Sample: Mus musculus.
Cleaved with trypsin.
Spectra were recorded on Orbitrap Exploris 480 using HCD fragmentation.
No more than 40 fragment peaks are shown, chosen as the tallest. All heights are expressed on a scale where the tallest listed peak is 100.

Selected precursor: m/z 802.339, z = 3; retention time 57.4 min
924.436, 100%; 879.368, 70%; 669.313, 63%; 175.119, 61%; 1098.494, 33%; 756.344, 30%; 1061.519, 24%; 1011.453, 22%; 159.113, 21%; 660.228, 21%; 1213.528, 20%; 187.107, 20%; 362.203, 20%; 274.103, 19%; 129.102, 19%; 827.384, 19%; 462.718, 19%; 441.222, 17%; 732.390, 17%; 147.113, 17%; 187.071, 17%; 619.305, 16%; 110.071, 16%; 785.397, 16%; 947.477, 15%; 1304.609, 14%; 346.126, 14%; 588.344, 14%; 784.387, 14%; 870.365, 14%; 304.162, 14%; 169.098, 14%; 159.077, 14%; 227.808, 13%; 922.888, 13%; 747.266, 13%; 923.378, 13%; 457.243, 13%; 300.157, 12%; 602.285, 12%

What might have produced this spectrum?
VSTGDTSPC(+57.02)GTEDSSPASPMHER, probability 99%

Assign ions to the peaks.
110.071 → imm. H
159.077 → internal TG
159.113 → a2
169.098 → b2-H2O
175.119 → y1
187.107 → b2
274.103 → internal TGD
304.162 → y2
346.126 → internal TED
441.222 → y3
462.718 → y8++
660.228 → internal PC(+57.02)GTED
669.313 → y5
756.344 → y6
827.384 → y7
870.365 → y16-H2O++
879.368 → y16++
922.888 → y17++
924.436 → y8
1011.453 → y9
1098.494 → y10
1213.528 → y11

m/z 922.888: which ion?
m/z 922.888 is identified as y17++, representing the last 17 residues (SPCGTEDSSPASPMHER), charge 2+.

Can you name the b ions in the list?
b2.